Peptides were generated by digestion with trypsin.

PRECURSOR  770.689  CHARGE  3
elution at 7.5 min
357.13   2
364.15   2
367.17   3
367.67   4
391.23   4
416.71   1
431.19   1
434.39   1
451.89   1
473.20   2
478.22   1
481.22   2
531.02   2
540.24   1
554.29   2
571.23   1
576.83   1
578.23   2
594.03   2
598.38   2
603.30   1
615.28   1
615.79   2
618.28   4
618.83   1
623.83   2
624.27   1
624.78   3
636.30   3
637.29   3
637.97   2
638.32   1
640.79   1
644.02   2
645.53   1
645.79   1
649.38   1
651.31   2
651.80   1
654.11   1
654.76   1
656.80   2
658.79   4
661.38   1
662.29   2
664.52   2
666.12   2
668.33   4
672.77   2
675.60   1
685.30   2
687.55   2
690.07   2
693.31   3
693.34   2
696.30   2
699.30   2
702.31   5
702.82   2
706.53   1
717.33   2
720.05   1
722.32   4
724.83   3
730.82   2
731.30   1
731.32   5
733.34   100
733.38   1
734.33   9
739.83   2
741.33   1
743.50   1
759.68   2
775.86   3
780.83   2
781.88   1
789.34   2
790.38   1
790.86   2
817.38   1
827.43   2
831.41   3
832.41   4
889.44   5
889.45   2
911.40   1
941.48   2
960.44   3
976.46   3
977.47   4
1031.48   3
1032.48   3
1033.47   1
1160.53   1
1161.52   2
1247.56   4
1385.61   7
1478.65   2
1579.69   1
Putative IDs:
1. KYVYNYEAESSSGVPGTTDSR - almost certain
Explained intensity: 57% | Bonds covered: 14 of 20 | Neutral mass: 2309.045 Da | Order not fixed by the main ion series: K1-V3, G16-T17, T18-R21
Fragment assignments: {"y4+": 478.22, "y6+": 636.30, "y7+": 733.34, "y7++": 367.17, "y8+": 832.41, "y8++": 416.71, "y9+": 889.44, "y10+": 976.46, "b3+": 391.23, "b4+": 554.29, "b5+": 668.33, "b6+": 831.41, "b7+": 960.44, "b8+": 1031.48, "b9+": 1160.53, "b10+": 1247.56, "b10++": 624.27, "b13+": 1478.65, "b13++": 739.83, "b14++": 789.34, "y6-H2O+": 618.28, "y15-H2O++": 731.32, "b5-NH3+": 651.31, "b10-H2O++": 615.28, "b11-H2O++": 658.79, "b12-H2O++": 702.31, "b13-H2O++": 730.82, "b13-NH3++": 731.30, "b14-NH3++": 780.83, "b8+ isotope": 1032.48, "b9+ isotope": 1161.52}